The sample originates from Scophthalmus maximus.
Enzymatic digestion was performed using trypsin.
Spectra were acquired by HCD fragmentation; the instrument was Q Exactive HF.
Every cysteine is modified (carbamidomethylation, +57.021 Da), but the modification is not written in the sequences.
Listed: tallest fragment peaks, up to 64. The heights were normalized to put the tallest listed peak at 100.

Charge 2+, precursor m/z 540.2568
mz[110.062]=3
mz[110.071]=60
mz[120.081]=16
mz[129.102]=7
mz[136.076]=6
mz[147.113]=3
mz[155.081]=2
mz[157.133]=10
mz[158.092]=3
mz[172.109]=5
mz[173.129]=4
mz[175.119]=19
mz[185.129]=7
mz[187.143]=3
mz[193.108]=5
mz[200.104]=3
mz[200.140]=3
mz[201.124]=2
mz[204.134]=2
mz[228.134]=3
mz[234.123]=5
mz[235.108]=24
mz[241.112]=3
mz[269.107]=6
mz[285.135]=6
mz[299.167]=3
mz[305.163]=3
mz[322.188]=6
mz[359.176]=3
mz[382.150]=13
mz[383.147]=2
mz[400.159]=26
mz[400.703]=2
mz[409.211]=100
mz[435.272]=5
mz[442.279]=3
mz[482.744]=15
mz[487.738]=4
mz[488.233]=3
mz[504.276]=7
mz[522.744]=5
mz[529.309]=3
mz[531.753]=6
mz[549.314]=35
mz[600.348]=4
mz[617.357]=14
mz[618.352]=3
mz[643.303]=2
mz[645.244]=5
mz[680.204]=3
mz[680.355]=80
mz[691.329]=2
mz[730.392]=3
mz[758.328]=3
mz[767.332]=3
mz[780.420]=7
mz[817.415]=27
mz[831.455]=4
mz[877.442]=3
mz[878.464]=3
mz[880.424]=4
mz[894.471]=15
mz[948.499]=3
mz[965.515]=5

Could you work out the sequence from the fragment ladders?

Converting the precursor at m/z 540.2568 (2+) to neutral mass gives 1078.499 Da.

The y series goes from the C-terminus, and its starting value is water plus a proton (19.018):
y1 175.119: +156.101 = R
y2 322.188: +147.069 = F
y3 435.272: +113.084 = L/I
y4 549.314: +114.042 = N
y5 680.355: +131.041 = M
y6 817.415: +137.060 = H
Whole peptide (MH+) minus the last y ion: 262.09 = a gap consistent with D + F, or M + M

b series, read from the N-terminus, beginning at a proton (1.007):
b? 400.159: +399.152 = an unassigned stretch
b? 645.244: +245.085 = a gap consistent with M + N
b? 758.328: +113.084 = L/I
Gap from the last b ion to MH+ - H2O: 303.17 = a gap consistent with F + R

Putting the steps together: <gap 262.09>HMNLFR. This is not a full sequence. Any L could be I.

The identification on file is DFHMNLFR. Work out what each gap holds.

DF weighs 262.095, for the gap of 262.09.
The whole peptide comes to 1078.502 Da, against 1078.499 measured.

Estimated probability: 99%
Fragment annotation: H immonium (110.071); F immonium (120.081); y1-NH3+ (158.092); y1+ (175.119); internal-NL-CO (200.140); internal-NL (228.134); a2+ (235.108); internal-HM-CO (241.112); internal-HM (269.107); internal-FH (285.135); y2-NH3+ (305.163); y2+ (322.188); internal-MNL (359.176); b3-H2O+ (382.150); internal-HMN (383.147); b3+ (400.159); y6++ (409.211); y3+ (435.272); y7++ (482.744); y4+ (549.314); b5+ (645.244); y5+ (680.355); b6+ (758.328); y6+ (817.415)
Further peaks fit a co-eluting peptide: LANYLETVR (2+), giving b2+ (185.129); y4+ (504.276); y5+ (617.357); y6+ (780.420); y7+ (894.471)